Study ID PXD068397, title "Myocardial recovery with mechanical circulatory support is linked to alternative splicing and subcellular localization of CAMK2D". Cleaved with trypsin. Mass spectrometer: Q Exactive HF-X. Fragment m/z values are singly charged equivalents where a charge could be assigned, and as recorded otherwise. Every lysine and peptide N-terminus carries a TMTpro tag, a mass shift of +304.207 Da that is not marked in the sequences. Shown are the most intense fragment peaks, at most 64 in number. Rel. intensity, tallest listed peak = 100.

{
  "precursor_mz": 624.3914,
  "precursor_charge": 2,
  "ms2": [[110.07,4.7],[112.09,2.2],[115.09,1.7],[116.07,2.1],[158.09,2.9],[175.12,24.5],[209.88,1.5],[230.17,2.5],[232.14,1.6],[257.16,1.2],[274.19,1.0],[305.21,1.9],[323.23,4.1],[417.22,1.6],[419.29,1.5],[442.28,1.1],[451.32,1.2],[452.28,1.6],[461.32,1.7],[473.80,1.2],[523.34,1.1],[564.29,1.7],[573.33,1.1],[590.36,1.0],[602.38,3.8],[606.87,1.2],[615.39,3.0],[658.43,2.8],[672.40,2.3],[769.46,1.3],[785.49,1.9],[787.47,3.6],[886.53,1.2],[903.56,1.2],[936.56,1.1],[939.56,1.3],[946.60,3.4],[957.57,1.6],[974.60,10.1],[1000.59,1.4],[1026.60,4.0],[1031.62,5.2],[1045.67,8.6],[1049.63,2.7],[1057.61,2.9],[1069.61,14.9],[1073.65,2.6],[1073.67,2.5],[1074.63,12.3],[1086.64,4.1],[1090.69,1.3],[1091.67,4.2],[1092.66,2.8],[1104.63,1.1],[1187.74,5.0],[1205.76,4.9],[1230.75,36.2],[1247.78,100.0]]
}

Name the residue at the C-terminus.
R, arginine.

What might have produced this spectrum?
REVITAVR [very strong, 98%]

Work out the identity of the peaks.
parent: 1247.78
y1: 175.12
b6: 974.60
a7: 1045.67
y7: 787.47
a6: 946.60
parent-H2O++: 615.39
y1-NH3: 158.09
y6: 658.43
b7: 1073.67
b3-NH3: 672.40
immonium R-NH3: 112.09
b4-NH3: 785.49
tag ion: 305.21
b1: 461.32
b5++: 452.28
b6-NH3: 957.57
y7-H2O: 769.46
y2-NH3: 257.16
b5-NH3: 886.53
b5: 903.56
b2-NH3: 573.33
y2: 274.19
b2: 590.36

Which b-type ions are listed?
b1, b2, b5, b6 and b7.

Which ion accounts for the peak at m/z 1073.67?
m/z 1073.67 = b7; the first 7 residues (REVITAV), charge 1+.

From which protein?
Collagen alpha-3(VI) chain (COL6A3, P12111), residues 506 to 513.

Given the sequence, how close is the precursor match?
The theoretical m/z is 624.3914, which gives an error of 0.0 ppm.